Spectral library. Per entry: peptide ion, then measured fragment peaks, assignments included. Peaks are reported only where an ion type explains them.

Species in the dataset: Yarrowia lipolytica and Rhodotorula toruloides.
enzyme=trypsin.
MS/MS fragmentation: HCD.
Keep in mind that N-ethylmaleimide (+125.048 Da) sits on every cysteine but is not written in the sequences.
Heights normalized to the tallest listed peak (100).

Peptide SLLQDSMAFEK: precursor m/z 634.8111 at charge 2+
1068.502   76 = y9
955.416   77 = y8
938.392   36 = y8-NH3
937.416   11 = y8-H2O
827.361   96 = y7
712.332   34 = y6
625.293   8 = y5
534.752   25 = y9²⁺
494.260   14 = y4
469.208   14 = y8-H2O²⁺
423.222   12 = y3
405.144   6 = int(DSMA)
314.207   19 = b3
276.154   7 = y2
258.143   10 = y2-H2O
242.149   26 = int(LQ)
201.122   75 = b2
173.127   100 = a2
147.111   13 = y1
130.085   6 = y1-NH3
129.101   13 = y1-H2O
Confidence: almost certain, 99%

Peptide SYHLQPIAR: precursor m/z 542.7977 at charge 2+
834.498   15 = y7
697.434   83 = y6
629.305   21 = b5
584.351   72 = y5
501.245   28 = b4
456.293   93 = y4
447.225   13 = b8-NH3²⁺
417.751   87 = y7²⁺
388.162   100 = b3
379.208   11 = int(HLQ)
370.150   32 = b3-H2O
223.107   38 = a2
175.119   29 = y1
136.075   12 = imm. Y
110.071   91 = imm. H
Confidence: almost certain, 99%

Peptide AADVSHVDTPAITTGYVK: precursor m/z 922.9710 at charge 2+
1698.838   8 = b17
1599.755   12 = b16
1488.769   26 = y14
1436.686   9 = b15
1401.735   26 = y13
1278.624   7 = b13
1264.674   69 = y12
1177.579   30 = b12
1165.606   100 = y11
1064.498   20 = b11
1050.582   34 = y10
949.532   55 = y9
913.966   38 = precursor-H2O²⁺
896.409   29 = b9
878.402   16 = b9-H2O
851.940   13 = y16²⁺
795.361   26 = b8
794.420   23 = y15²⁺
781.434   8 = y7
744.887   30 = y14²⁺
735.886   9 = y14-H2O²⁺
709.847   18 = b15-H2O²⁺
701.371   46 = y13²⁺
680.334   48 = b7
668.358   27 = y6
652.336   13 = a7
630.816   7 = b13-H2O²⁺
589.292   13 = b12²⁺
581.267   45 = b6
567.312   15 = y5
563.256   17 = b6-H2O
553.271   24 = a6
466.266   16 = y4
439.194   9 = int(DVSH)
409.243   7 = y3
357.177   5 = b4
329.181   10 = a4
324.166   9 = int(VSH)
322.139   6 = int(TGY)
258.107   27 = b3
246.180   15 = y2
237.135   6 = int(HV)
225.097   10 = int(SH)
147.112   17 = y1
136.075   13 = imm. Y
130.086   7 = y1-NH3
129.102   6 = y1-H2O
110.071   11 = imm. H
Confidence: almost certain, 99%